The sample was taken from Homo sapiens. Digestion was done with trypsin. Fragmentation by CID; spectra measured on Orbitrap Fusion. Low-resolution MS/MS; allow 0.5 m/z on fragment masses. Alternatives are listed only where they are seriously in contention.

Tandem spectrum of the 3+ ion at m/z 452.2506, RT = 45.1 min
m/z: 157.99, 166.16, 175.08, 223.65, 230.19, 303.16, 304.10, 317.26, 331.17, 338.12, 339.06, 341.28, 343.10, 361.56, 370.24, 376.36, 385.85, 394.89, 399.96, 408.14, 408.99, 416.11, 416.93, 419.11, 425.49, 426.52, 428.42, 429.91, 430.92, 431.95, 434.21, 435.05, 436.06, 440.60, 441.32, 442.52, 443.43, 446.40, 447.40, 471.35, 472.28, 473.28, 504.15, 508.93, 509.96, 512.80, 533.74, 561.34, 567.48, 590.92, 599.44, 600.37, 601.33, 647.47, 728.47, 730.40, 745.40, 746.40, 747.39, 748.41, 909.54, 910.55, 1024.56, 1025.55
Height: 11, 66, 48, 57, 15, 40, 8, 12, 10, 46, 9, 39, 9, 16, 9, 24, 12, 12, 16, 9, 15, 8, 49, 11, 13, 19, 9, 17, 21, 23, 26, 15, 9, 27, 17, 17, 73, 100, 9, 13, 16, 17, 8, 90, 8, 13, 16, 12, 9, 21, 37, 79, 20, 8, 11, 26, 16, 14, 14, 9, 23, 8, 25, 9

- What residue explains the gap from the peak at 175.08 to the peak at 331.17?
  gap=156.09; residue=arginine (R); residue mass=156.10

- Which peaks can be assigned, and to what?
  y1: 175.08
y2: 331.17
y2(2+): 166.16
y3(2+): 223.65
y4: 561.34
y5(2+): 338.12
y6(2+): 394.89
b1: 317.26
b3: 567.48
b4(2+): 341.28
b6: 909.54
b7: 1024.56
b7(2+): 512.80
b8(2+): 590.92
b6 M+1: 910.55
b7 M+1: 1025.55

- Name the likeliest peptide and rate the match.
  (tmt)-SHLNLDDRR
Est. probability: 0.99
Next best: -

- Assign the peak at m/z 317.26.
  The ion b1 accounts for m/z 317.26: the first residue (S), charge 1+.

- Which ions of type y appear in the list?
  y1, y2, y3, y4, y5 and y6.

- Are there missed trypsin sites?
  Total missed: 1 (after R8).